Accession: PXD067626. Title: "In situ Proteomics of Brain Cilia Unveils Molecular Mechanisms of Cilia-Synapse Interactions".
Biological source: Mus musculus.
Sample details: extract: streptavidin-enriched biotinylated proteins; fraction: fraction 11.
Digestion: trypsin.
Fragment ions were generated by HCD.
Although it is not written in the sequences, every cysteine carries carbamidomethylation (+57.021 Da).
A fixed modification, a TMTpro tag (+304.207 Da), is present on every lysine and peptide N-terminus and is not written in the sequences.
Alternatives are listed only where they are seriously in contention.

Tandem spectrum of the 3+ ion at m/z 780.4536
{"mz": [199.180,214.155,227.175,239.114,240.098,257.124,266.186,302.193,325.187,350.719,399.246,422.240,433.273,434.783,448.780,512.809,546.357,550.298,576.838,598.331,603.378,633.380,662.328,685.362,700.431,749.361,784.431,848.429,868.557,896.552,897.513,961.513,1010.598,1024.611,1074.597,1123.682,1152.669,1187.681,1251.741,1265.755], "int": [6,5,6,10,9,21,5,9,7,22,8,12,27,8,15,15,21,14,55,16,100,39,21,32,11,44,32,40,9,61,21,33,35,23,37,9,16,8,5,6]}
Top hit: QLGPPVQQIILVSPM(ox)GVSR - 0.99
Modifications: oxidation on M15; Error: +1.0 ppm; Matched intensity: 77%; Bonds covered: 12 of 18; Source protein: General vesicular transport factor p115 (Uso1, Q9Z1Z0); Observed mass: 2338.339 Da
What each peak is: 662.328 (y(6)), 749.361 (y(7)), 848.429 (y(8)), 961.513 (y(9)), 1074.597 (y(10)), 1187.681 (y(11)), 433.273 (b(1)), 546.357 (b(2)), 603.378 (b(3)), 700.431 (b(4)), 896.552 (b(6)), 1024.611 (b(7)), 1152.669 (b(8)), 1265.755 (b(9)), 598.331 (y(6)-CH4SO), 685.362 (y(7)-CH4SO), 784.431 (y(8)-CH4SO), 897.513 (y(9)-CH4SO), 1010.598 (y(10)-CH4SO), 1123.682 (y(11)-CH4SO), 1251.741 (y(12)-CH4SO), 868.557 (a(6)), 199.180 (int. II-CO), 227.175 (int. II), 257.124 (int. QQ), 325.187 (int. PVQ), 422.240 (int. PPVQ), 550.298 (int. PPVQQ)